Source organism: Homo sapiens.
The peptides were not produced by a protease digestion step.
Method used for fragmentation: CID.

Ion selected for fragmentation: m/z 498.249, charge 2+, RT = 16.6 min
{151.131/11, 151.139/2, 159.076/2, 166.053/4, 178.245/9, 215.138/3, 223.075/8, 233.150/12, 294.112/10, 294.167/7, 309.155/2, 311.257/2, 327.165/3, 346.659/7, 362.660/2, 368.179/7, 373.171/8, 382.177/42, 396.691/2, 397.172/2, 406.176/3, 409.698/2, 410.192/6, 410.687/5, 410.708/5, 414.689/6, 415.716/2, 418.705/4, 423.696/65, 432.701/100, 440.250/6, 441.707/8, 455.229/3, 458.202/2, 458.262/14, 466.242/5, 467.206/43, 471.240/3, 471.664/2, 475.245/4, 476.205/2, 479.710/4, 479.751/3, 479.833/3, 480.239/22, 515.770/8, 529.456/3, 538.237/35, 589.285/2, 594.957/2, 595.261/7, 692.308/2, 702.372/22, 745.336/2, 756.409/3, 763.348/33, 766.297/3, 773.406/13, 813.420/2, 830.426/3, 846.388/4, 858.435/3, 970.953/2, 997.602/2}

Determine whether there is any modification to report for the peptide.
No, there is none to report.

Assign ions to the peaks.
233.150 (y2); 458.262 (y5); 858.435 (y8); 294.167 (b2); 538.237 (b4); 595.261 (b5); 692.308 (b6); 346.659 (b6^2+); 763.348 (b7); 382.177 (b7^2+); 432.701 (b8^2+); 215.138 (y2-H2O); 440.250 (y5-H2O); 745.336 (b7-H2O); 373.171 (b7-H2O^2+); 846.388 (b8-H2O); 423.696 (b8-H2O^2+); 327.165 (GPAT internal); 458.202 (REDG internal)

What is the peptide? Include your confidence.
HREDGPATL - near certain
Another precursor seems to contribute: HHSNLIAGM[+15.9949], charge 2, m/z 498.24; its peaks: 166.053 (y1); 223.075 (y2); 294.112 (y3); 589.285 (b5); 702.372 (b6); 773.406 (b7); 830.426 (b8)